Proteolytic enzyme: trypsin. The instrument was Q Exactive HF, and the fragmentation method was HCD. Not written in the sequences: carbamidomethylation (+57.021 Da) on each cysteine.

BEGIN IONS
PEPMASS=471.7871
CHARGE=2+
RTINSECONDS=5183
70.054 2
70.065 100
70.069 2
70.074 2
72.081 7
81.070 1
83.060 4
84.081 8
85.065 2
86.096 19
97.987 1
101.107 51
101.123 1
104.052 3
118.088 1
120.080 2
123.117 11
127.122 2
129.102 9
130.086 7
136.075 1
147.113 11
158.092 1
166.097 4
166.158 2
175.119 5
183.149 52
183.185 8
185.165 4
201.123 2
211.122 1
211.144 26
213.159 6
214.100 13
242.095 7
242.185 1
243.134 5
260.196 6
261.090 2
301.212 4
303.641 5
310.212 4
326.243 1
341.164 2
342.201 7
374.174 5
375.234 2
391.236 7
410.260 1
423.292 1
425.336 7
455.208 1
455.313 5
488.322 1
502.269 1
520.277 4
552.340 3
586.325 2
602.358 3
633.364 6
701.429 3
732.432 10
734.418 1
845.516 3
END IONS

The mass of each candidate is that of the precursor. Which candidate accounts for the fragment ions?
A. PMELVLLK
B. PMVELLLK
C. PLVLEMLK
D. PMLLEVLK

Result: C, PLVLEMLK. The number of matched b and y ions is 3 for A, 3 for B, 11 for C and 3 for D.

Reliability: firm
Annotated peaks:
imm. P: 70.07
imm. V: 72.08
imm. K-NH3: 84.08
imm. L/I: 86.10
imm. K: 101.11
imm. M: 104.05
y1-H2O: 129.10
y1-NH3: 130.09
y1: 147.11
a2: 183.15
internal LV-CO: 185.17
b2: 211.14
internal LV: 213.16
y2-H2O: 242.19
internal LE: 243.13
y2: 260.20
internal EM: 261.09
b3: 310.21
internal LVL: 326.24
internal VLE: 342.20
internal LEM: 374.17
y3: 391.24
b4: 423.29
y4-H2O: 502.27
y4: 520.28
b5: 552.34
y5: 633.36
y6: 732.43
y7: 845.52